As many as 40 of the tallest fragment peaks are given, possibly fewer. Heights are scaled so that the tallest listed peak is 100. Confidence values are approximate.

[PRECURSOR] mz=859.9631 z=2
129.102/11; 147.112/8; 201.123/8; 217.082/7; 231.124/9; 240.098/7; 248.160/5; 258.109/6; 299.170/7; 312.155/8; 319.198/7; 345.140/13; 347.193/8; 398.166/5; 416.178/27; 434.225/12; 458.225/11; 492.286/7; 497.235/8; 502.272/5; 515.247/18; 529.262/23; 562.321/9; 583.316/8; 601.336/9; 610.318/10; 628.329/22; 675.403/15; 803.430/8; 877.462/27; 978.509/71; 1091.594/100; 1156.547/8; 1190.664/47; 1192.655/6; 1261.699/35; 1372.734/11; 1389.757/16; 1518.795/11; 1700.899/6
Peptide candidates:
* ISEQAVITSDIKDATK - almost certain, 99%
Modifications: none
Precursor error: +1.1 ppm
Matched intensity: 83%
Cleavages seen: 13 of 15
Neutral mass: 1717.912 Da
Order taken from the database: I1-S2, S9-D10
Fragment assignments:
- y1, 147.112
- y2, 248.160
- y3, 319.198
- y4, 434.225
- y5, 562.321
- y6, 675.403
- y8, 877.462
- y9, 978.509
- y10, 1091.594
- y11, 1190.664
- y12, 1261.699
- y13, 1389.757
- y14, 1518.795
- b2, 201.123
- b4, 458.225
- b5, 529.262
- b6, 628.329
- y1-H2O, 129.102
- y13-NH3, 1372.734
- b3-H2O, 312.155
- b6-H2O, 610.318
- int. SE, 217.082
- int. EQ-H2O, 240.098
- int. EQ, 258.109
- int. QAV, 299.170
- int. SEQ, 345.140
- int. SEQA, 416.178

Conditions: Sample organism: Nematostella vectensis. Cleaved with trypsin. For these measurements the instrument was Q Exactive. Peaks come from MaxQuant's processed lists, in which most multiply charged fragments are given as 1+.